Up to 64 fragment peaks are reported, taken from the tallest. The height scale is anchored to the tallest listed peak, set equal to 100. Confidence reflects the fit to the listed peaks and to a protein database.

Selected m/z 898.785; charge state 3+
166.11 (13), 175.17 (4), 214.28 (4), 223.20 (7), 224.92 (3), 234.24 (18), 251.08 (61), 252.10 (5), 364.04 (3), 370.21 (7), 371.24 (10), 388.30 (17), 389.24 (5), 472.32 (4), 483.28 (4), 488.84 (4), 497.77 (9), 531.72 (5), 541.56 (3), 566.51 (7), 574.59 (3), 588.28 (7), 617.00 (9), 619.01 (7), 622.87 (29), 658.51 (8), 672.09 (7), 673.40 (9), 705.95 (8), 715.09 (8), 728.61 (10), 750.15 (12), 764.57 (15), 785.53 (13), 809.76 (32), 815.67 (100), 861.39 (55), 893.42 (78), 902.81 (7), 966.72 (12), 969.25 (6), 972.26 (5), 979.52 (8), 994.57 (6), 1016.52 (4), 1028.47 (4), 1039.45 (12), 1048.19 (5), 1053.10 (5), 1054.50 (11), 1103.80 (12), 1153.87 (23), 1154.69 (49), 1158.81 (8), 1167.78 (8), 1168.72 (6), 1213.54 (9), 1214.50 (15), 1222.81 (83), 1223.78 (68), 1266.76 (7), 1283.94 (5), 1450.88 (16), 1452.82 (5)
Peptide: LHHTQNLERDPSVLYQYQTHSK (almost certain)
Modifications: none
Formula: C118H180N36O37
Calculated monoisotopic mass: 2693.3310 Da
Explained intensity: 53%
Backbone bonds with an ion: 13 of 21
Protein match: Rho GTPase-activating protein 32 (Arhgap32, Q811P8)
Protein's organism: Mus musculus
Observed mass: 2693.333 Da
Residues the ladder does not order: L1-H2, Q5-D10, P11-S12, S21-K22
Annotation:
- y20(3+), 815.67
- y20(2+), 1222.81
- b2, 251.08
- y14(2+) or y21(3+), 861.39
- b10(2+), 622.87
- b19-18(2+) or y19(2+), 1153.87
- y2, 234.24
- b3, 388.30
- y12, 1450.88
- b13(2+), 764.57
- y18(2+), 1103.80
- b16(2+), 966.72
- y8, 1054.50
- y3, 371.24
- b12(2+), 715.09
- y9, 1167.78
- b12-18(2+), 705.95
- b3-18, 370.21
- a2, 223.20
- b15(2+), 902.81
- y10, 1266.76
- y9 M+1, 1168.72
- b3 M+1, 389.24
- b17(2+), 1048.19
- y4, 472.32

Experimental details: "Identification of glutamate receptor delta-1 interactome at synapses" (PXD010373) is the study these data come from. Species: Mus musculus. The digestion used trypsin. For these measurements the instrument was Orbitrap Fusion Lumos and fragmentation was done by HCD. The fragment scans are low resolution (about ±0.5 m/z).